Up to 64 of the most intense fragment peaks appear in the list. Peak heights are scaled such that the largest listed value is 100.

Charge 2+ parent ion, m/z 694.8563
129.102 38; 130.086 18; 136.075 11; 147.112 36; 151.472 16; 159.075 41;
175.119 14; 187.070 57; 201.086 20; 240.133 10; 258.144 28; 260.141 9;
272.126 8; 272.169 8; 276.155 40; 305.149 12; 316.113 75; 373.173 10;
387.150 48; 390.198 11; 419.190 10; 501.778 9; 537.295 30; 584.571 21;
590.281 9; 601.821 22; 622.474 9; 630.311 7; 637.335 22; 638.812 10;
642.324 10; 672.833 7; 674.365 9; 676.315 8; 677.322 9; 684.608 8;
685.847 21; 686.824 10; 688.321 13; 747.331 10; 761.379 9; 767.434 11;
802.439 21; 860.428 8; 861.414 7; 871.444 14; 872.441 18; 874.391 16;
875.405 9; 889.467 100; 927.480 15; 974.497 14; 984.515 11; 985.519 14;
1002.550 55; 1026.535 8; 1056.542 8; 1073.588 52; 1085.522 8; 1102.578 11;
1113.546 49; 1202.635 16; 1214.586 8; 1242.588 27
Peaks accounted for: 147.112 [y1] | 276.155 [y2] | 802.439 [y6] | 889.467 [y7] | 1002.550 [y8] | 501.778 [y8++] | 1073.588 [y9] | 537.295 [y9++] | 1202.635 [y10] | 601.821 [y10++] | 637.335 [y11++] | 187.070 [b2] | 316.113 [b3] | 387.150 [b4] | 984.515 [b9] | 1113.546 [b10] | 1242.588 [b11] | 129.102 [y1-H2O] | 130.086 [y1-NH3] | 258.144 [y2-H2O] | 872.441 [y7-NH3] | 985.519 [y8-NH3] | 159.075 [a2] | 685.847 [parent-H2O++] | 201.086 [internal AE]
Call: DAEALSQRLEEK
Confidence: very high
Alternative assignments: none
Molecular formula: C57H97N17O23 | Source protein: Myosin-10 (MYH10, P35580) | Measured neutral mass: 1387.698 Da | Residues whose order the peaks leave open: Q7-L9

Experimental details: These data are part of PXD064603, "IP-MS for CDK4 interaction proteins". Species: Homo sapiens. Proteins were subjected to digestion with trypsin. Setup: Orbitrap Fusion Lumos, HCD.